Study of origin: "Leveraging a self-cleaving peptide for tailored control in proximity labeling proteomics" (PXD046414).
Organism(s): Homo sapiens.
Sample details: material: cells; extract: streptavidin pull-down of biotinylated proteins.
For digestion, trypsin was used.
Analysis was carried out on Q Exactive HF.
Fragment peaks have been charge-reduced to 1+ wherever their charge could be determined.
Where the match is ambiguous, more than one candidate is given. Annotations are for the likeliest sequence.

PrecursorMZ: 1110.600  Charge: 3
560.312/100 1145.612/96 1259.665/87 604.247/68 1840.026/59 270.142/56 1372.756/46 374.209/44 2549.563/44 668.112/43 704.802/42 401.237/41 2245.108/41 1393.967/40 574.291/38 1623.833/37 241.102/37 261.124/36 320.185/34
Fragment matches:
261.124	int PY
270.142	b3-H2O
374.209	int LPY
401.237	b4
560.312	y5
604.247	int PM[+15.9949]LMD
1145.612	y11
1259.665	y12
1372.756	y13
1840.026	y18
Possible identities:
#1 LSSLLPYLPM[+15.9949]LMDPLVSALNGSQTLVSQGLR (confidence 0.35)
#2 LSSLLPYLPMLM[+15.9949]DPLVSALNGSQTLVSQGLR (confidence 0.25)
Precursor neutral mass: 3328.778 Da